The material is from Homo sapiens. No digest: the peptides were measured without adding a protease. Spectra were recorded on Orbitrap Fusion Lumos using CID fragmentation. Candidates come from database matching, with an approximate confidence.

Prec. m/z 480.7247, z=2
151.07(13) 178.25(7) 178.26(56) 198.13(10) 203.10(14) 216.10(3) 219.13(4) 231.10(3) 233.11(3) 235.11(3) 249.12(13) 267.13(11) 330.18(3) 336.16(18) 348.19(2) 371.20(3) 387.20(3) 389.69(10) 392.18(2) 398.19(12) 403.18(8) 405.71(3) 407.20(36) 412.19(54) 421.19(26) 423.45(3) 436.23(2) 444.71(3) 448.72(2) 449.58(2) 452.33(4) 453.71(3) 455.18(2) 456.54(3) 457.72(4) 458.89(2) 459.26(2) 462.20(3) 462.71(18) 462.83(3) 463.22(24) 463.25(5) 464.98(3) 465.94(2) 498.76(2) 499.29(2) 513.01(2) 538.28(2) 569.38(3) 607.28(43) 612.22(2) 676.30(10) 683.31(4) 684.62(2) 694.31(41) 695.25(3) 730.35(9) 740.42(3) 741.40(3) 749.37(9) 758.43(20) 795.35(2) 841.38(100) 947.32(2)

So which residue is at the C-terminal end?
Residue: threonine (T).

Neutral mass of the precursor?
959.435 Da, which is the difference m/z − 1.00728 multiplied by 2.

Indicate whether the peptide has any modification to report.
Nope.

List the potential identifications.
TERGYSFT - 95%

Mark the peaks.
a2 = 203.10 | b2 = 231.10 | int(SF) = 235.11 | y2-H2O = 249.12 | y2 = 267.13 | y3-H2O = 336.16 | b3 = 387.20 | b7-H2O++ = 412.19 | b7++ = 421.19 | b5 = 607.28 | b6-H2O = 676.30 | b6 = 694.31 | y6 = 730.35 | b7 = 841.38

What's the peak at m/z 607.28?
The annotation at m/z 607.28 is b5, which stands for the first 5 residues (TERGY), charge 1+.

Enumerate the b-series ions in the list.
b2, b3, b5, b6 and b7.

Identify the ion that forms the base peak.
The ion at m/z 841.38 is b7, corresponding to the first 7 residues (TERGYSF), charge 1+.